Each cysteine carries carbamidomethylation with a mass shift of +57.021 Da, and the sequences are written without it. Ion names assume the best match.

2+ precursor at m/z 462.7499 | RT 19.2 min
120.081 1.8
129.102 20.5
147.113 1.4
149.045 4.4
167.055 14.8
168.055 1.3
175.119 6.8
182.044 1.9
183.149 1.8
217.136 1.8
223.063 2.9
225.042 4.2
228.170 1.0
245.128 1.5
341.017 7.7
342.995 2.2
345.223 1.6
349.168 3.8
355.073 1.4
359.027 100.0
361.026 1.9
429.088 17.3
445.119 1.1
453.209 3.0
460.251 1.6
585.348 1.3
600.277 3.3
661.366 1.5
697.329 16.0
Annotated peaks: 120.081 [Imm-F], 175.119 [y_1+], 228.170 [b_2+], 349.168 [y_5++], 453.209 [y_3+], 600.277 [y_4+], 697.329 [y_5+]
Sequences that fit:
1. KVPFYDR - 0.98
Modified residues: none | Elemental formula: C44H65N11O11 | Theoretical neutral mass: 923.4865 Da | Error: -1.4 ppm | Cleavages seen: 4 of 6 | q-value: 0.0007

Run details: The proteins had been digested by trypsin. Run on Q Exactive, fragmented with HCD.